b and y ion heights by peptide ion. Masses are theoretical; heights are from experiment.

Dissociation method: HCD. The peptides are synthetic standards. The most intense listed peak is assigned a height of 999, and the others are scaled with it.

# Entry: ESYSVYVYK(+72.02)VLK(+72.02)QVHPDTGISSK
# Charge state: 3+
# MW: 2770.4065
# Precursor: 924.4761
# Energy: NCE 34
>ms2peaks
  804.410=999 (y8)
  321.177=431 (y3)
  941.469=339 (y9)
  592.330=298 (y6)
  1169.584=257 (b19 2+)
  217.082=235 (b2)
  1368.712=167 (y12)
  234.145=166 (y2)
  1168.596=123 (y11)
  147.113=121 (y1)
  1481.796=120 (y13)
  1040.537=114 (y10)
  707.357=112 (y7)
  491.282=89 (y5)
  380.145=89 (b3)
  467.177=82 (b4)
  1580.864=64 (y14)
  790.936=53 (y14 2+)
  741.402=51 (y13 2+)
  684.859=43 (y12 2+)
  972.525=37 (y16 2+)
  434.261=36 (y4)
  890.994=35 (y15 2+)
  566.246=32 (b5)
  471.238=28 (y9 2+)
  1022.060=24 (y17 2+)
  729.309=17 (b6)

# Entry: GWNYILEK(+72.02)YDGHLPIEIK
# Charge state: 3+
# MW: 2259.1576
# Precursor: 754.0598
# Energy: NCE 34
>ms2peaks
  244.108=999 (b2)
  599.376=971 (y5)
  358.151=404 (b3)
  260.197=374 (y2)
  1184.631=360 (y10)
  147.113=277 (y1)
  813.940=228 (y13 2+)
  1021.568=220 (y9)
  712.460=213 (y6)
  692.877=210 (y11 2+)
  906.541=200 (y8)
  1384.747=147 (y11)
  389.239=145 (y3)
  1513.790=141 (y12)
  521.214=135 (b4)
  757.398=120 (y12 2+)
  870.483=110 (y14 2+)
  1626.874=83 (y13)
  849.519=81 (y7)
  592.819=40 (y10 2+)
  634.298=26 (b5)
  952.014=25 (y15 2+)
  453.774=17 (y8 2+)
  502.324=15 (y4)

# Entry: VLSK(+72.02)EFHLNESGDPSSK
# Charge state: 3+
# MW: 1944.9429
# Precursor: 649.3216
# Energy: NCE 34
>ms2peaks
  418.230=999 (y4)
  867.402=312 (y15 2+)
  213.160=175 (b2)
  234.145=161 (y2)
  920.396=156 (y9)
  1033.480=134 (y10)
  147.113=108 (y1)
  677.310=93 (y7)
  321.177=90 (y3)
  1170.539=86 (y11)
  923.945=69 (y16 2+)
  823.886=67 (y14 2+)
  806.353=65 (y8)
  585.773=58 (y11 2+)
  590.278=39 (y6)
  659.307=39 (y12 2+)
  1446.650=35 (y13)
  723.828=29 (y13 2+)
  300.192=22 (b3)
  533.257=19 (y5)
  457.243=12 (b7 2+)
  161.092=8 (y3 2+)

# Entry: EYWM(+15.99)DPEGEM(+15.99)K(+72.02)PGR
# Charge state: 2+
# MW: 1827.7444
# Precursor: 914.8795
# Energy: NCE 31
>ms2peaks
  329.193=999 (y3)
  1088.504=975 (y9)
  1203.531=320 (y10)
  862.409=290 (y7)
  175.119=288 (y1)
  544.756=215 (y9 2+)
  479.193=195 (b3)
  293.113=165 (b2)
  529.309=145 (y4)
  676.345=130 (y5)
  805.387=109 (y6)
  991.451=81 (y8)
  741.255=75 (b5)
  232.140=74 (y2)
  1350.566=62 (y11)
  626.228=58 (b4)
  1024.372=20 (b8)
  838.308=13 (b6)
  768.827=13 (y12 2+)
  850.358=9 (y13 2+)
  602.269=5 (y10 2+)

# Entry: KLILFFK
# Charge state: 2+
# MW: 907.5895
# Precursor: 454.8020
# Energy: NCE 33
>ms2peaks
  147.113=999 (y1)
  294.181=812 (y2)
  441.250=688 (y3)
  554.334=546 (y4)
  780.502=518 (y6)
  667.418=509 (y5)
  355.270=107 (b3)

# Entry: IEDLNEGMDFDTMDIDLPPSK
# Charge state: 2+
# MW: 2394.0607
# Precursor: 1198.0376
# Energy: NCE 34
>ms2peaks
  428.250=999 (y4)
  358.161=259 (b3)
  331.198=168 (y3)
  541.334=118 (y5)
  243.134=68 (b2)
  147.113=59 (y1)
  234.145=58 (y2)
  656.361=33 (y6)
  769.445=31 (y7)
  1378.656=30 (y12)
  1116.561=25 (y10)

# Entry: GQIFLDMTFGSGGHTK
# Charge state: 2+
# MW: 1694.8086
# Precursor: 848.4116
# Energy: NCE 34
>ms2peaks
  147.113=999 (y1)
  186.087=679 (b2)
  299.171=476 (b3)
  1250.583=365 (y12)
  1137.499=360 (y11)
  1053.507=349 (b9)
  1022.472=327 (y10)
  891.432=307 (y9)
  643.316=273 (y7)
  1254.582=169 (b12)
  1397.652=157 (y13)
  790.384=147 (y8)

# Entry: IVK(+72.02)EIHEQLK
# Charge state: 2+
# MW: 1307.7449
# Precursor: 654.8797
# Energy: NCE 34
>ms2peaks
  1096.600=999 (y8)
  896.484=677 (y7)
  654.357=603 (y5)
  548.803=581 (y8 2+)
  598.338=419 (y9 2+)
  767.441=390 (y6)
  147.113=325 (y1)
  213.160=235 (b2)
  413.276=207 (b3)
  517.298=202 (y4)
  542.318=185 (b4)
  1049.563=180 (b8)
  260.197=154 (y2)
  1195.668=139 (y9)
  461.256=120 (b7 2+)
  388.255=105 (y3)
  921.504=62 (b7)
  1162.647=38 (b9)
  792.461=37 (b6)
  525.285=25 (b8 2+)